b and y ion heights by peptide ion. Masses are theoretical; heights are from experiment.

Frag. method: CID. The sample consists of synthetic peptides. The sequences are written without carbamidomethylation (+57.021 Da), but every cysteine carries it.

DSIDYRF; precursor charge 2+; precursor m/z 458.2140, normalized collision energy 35
166.086 9 y1
203.066 16 b2
316.150 9 b3
322.187 6 y2
357.184 15 y5²⁺
375.674 4 b6²⁺
400.701 2 y6²⁺
431.177 13 b4
485.251 22 y3
594.241 2 b5
600.278 100 y4
713.362 38 y5
750.342 12 b6

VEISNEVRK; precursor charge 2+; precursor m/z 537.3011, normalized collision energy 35
229.118 41 b2
303.214 12 y2
323.188 2 y5²⁺
342.202 5 b3
366.704 5 y6²⁺
402.282 14 y3
423.246 100 y7²⁺
429.234 3 b4
464.248 2 b8²⁺
487.767 28 y8²⁺
531.325 6 y4
645.368 18 y5
672.320 2 b6
732.400 55 y6
771.388 3 b7
845.484 40 y7
927.489 8 b8
974.527 2 y8

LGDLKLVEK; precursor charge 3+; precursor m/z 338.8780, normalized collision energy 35
147.113 2 y1
171.113 4 b2
244.658 4 y4²⁺
264.163 2 b5²⁺
286.140 20 b3
320.705 7 b6²⁺
365.247 46 y6²⁺
375.224 3 y3
422.761 14 y7²⁺
434.761 1 b8²⁺
451.271 100 y8²⁺
488.308 5 y4
527.319 1 b5

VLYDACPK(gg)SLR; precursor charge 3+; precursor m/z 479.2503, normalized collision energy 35
213.160 7 b2
357.716 6 y5²⁺
375.235 1 y3
437.732 2 y6²⁺
473.250 1 y7²⁺
531.258 4 b8²⁺
612.296 100 y9²⁺
668.838 9 y10²⁺
714.426 4 y5

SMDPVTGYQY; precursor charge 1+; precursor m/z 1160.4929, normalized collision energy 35
473.203 1 y3
530.228 3 b5
631.272 44 y5
688.297 12 b7
827.393 55 y7
851.360 98 b8
942.420 18 y8
979.419 100 b9

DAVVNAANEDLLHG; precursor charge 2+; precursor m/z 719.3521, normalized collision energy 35
213.098 2 y2
286.140 35 b3
385.208 25 b4
439.266 2 y4
499.251 4 b5
527.252 32 y10²⁺
554.293 6 y5
570.288 3 b6
576.786 59 y11²⁺
626.320 35 y12²⁺
641.325 10 b7
661.839 6 y13²⁺
681.836 54 b13²⁺
683.336 6 y6
755.368 2 b8
797.379 21 y7
868.416 5 y8
884.411 2 b9
939.453 2 y9
999.438 9 b10
1053.496 100 y10
1112.522 19 b11
1152.564 51 y11

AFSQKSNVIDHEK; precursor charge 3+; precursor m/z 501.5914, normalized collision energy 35
219.113 7 b2
321.166 3 y5²⁺
370.701 2 y6²⁺
413.214 4 y3
431.725 3 b8²⁺
471.238 1 y8²⁺
528.241 8 y4
535.285 3 y9²⁺
599.315 3 y10²⁺
614.309 1 b11²⁺
641.325 12 y5
642.831 100 y11²⁺
678.831 3 b12²⁺
716.365 4 y12²⁺
740.394 1 y6
763.373 3 b7
862.442 3 b8

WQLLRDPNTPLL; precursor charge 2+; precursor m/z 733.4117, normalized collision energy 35
245.186 3 y2
315.145 20 b2
342.239 49 y3
428.229 23 b3
443.286 8 y4
455.251 4 b7²⁺
512.272 3 b8²⁺
519.801 8 y9²⁺
541.313 23 b4
557.329 4 y5
562.796 11 b9²⁺
576.343 12 y10²⁺
611.322 21 b10²⁺
640.372 31 y11²⁺
654.382 46 y6
667.864 86 b11²⁺
697.414 67 b5
769.409 19 y7
812.441 37 b6
925.510 36 y8
1023.537 20 b8
1038.594 20 y9
1124.585 100 b9
1151.678 38 y10
1221.637 3 b10
1279.737 4 y11

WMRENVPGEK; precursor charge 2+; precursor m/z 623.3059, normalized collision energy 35
276.155 5 y2
333.177 4 y3
386.695 3 y7²⁺
430.230 85 y4
457.221 2 b7²⁺
464.746 2 y8²⁺
474.228 4 b3
485.732 2 b8²⁺
529.298 4 y5
530.266 5 y9²⁺
550.253 8 b9²⁺
603.271 7 b4
643.341 4 y6
717.314 8 b5
772.384 5 y7
816.382 100 b6
913.435 3 b7
928.485 4 y8
970.456 8 b8
1059.525 1 y9
1099.499 26 b9

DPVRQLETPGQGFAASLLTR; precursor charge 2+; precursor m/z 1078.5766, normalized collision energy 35
838.442 2 b7
972.537 2 y18²⁺
1021.063 100 y19²⁺
1217.664 2 y12
1318.711 4 y13

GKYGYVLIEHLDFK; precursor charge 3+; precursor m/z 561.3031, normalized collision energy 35
186.124 4 b2
294.181 32 y2
330.179 1 y5²⁺
349.187 2 b3
409.208 2 y3
451.243 2 y7²⁺
507.785 2 y8²⁺
512.279 4 b9²⁺
522.292 2 y4
569.272 2 b5
580.809 4 b10²⁺
637.351 2 b11²⁺
638.850 3 y10²⁺
659.351 4 y5
667.361 12 y11²⁺
668.340 6 b6
694.864 100 b12²⁺
748.893 53 y12²⁺
768.398 4 b13²⁺
781.424 9 b7
788.394 6 y6
894.508 13 b8
901.478 5 y7
1014.562 2 y8
1023.551 1 b9